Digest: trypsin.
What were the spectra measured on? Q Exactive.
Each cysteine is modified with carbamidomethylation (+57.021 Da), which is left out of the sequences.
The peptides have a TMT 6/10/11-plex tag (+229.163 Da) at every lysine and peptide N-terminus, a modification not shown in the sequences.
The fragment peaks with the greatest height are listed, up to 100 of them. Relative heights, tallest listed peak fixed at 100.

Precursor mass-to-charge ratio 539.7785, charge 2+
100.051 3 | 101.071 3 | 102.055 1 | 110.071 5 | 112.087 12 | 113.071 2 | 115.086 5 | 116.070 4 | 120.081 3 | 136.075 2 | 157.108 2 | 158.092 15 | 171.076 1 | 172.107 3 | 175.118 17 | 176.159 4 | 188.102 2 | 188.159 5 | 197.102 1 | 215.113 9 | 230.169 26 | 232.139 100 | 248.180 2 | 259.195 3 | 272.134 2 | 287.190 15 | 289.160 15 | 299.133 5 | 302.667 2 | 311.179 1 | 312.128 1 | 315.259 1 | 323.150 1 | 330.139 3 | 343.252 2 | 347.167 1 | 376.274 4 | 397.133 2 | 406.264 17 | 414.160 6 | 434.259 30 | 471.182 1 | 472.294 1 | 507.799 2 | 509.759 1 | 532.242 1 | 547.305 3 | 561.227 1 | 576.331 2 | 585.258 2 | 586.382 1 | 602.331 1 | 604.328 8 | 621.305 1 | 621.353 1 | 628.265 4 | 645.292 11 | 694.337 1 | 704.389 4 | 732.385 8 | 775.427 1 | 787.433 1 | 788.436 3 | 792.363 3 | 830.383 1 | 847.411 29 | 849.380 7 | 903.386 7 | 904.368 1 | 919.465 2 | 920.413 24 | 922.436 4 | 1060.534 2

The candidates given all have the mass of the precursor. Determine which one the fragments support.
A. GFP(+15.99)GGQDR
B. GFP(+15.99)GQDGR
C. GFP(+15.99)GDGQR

B (GFP(+15.99)GQDGR).

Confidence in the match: 0.90
Annotated peaks: 175.118 -> y1 | 232.139 -> y2 | 347.167 -> y3 | 532.242 -> y5 | 645.292 -> y6 | 323.150 -> y6^2+ | 792.363 -> y7 | 287.190 -> b1 | 434.259 -> b2 | 547.305 -> b3 | 604.328 -> b4 | 732.385 -> b5 | 847.411 -> b6 | 157.108 -> y1-18 | 158.092 -> y1-17 | 215.113 -> y2-17 | 330.139 -> y3-17 | 628.265 -> y6-17 | 830.383 -> b6-17 | 259.195 -> a1 | 406.264 -> a2 | 576.331 -> a4 | 704.389 -> a5 | 171.076 -> P(+15.99)G internal | 299.133 -> P(+15.99)GQ internal | 414.160 -> P(+15.99)GQD internal | 471.182 -> P(+15.99)GQDG internal | 101.071 -> imm Q | 112.087 -> imm R-17 | 120.081 -> imm F | 230.169 -> whole tag